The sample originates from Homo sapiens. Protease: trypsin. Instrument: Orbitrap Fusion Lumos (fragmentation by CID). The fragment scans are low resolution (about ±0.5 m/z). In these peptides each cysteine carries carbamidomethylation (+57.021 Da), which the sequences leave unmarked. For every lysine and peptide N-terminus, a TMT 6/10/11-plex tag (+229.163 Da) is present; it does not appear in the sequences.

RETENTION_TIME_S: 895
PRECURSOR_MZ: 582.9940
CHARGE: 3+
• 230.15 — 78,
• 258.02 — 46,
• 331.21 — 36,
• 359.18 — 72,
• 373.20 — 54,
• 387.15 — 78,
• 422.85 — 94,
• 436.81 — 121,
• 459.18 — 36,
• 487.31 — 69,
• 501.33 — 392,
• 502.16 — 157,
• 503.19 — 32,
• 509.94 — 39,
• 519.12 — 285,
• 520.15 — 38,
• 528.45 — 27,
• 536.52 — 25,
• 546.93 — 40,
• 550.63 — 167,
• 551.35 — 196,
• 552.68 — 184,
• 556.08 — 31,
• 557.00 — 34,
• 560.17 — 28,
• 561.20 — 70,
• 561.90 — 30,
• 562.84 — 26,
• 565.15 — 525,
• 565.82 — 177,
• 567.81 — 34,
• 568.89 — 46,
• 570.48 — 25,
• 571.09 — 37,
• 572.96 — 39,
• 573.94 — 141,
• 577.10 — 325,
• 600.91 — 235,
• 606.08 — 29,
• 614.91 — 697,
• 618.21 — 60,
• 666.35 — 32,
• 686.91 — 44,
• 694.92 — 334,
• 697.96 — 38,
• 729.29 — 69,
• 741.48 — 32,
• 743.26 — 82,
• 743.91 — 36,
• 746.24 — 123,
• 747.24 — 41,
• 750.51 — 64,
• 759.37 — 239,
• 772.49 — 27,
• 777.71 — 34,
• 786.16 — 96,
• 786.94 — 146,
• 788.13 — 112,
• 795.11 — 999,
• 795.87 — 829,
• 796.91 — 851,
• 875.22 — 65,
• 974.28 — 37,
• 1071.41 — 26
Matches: {"EGKVEQVPCSR": 0.99}
PTMs: only the fixed ones; Chemical formula: C68[13C]8H129N19[15N]2O23S; Theoretical neutral mass: 1745.9500 Da; Matched intensity: 36%; Source protein: Rab proteins geranylgeranyltransferase component A 2 (CHML, P26374); Residues whose order the peaks leave open: K3-V4, P8-C9
Assignments: 331.21 [a1]; 359.18 [b1]; 436.81 [b4 2+]; 501.33 [b5 2+]; 519.12 [y4]; 520.15 [y4 iso1]; 565.15 [b6 2+]; 577.10 [prec-H2O 3+]; 614.91 [b7 2+]; 618.21 [y5]; 666.35 [y9 2+]; 694.92 [y10 2+]; 743.26 [b9 2+]; 746.24 [y6]; 747.24 [y6 iso1]; 786.94 [b10 2+]